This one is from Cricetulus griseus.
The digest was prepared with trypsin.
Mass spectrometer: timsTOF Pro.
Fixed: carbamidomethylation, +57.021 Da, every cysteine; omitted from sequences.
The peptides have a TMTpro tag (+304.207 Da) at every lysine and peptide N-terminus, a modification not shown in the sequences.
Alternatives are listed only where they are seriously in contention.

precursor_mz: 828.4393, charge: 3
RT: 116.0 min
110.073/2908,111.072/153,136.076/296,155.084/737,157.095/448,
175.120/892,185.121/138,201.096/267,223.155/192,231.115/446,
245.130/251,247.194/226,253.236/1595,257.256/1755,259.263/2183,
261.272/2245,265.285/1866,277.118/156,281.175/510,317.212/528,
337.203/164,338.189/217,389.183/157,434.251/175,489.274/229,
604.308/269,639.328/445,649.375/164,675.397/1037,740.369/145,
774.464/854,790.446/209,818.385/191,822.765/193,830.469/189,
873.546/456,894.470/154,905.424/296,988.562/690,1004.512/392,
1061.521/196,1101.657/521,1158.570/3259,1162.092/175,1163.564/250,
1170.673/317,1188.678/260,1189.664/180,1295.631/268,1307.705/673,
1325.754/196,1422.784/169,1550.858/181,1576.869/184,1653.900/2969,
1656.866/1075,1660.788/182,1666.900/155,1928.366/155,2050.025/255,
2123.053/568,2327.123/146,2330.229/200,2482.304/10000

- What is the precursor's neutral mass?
  2482.296 Da; that is (m/z − 1.00728) times 3.

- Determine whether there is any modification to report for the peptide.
  The answer is no.

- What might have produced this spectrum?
  1. EQIVVDLSHPGVSVDDQVSR, 99%

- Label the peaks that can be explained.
    110.073 Imm-H
  175.120 y1
  434.251 b1
  489.274 y4
  604.308 y5
  639.328 y12-H2O 2+
  675.397 b3
  774.464 b4
  818.385 y7
  822.765 parent-NH3 3+
  873.546 b5
  905.424 y8
  988.562 b6
  1004.512 y9
  1061.521 y10
  1101.657 b7
  1158.570 y11
  1170.673 b8-H2O
  1188.678 b8
  1295.631 y12
  1307.705 b9-H2O
  1325.754 b9
  1422.784 b10
  2050.025 y19
  2123.053 b17

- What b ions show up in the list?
  b1, b3, b4, b5, b6, b7, b8, b9, b10 and b17.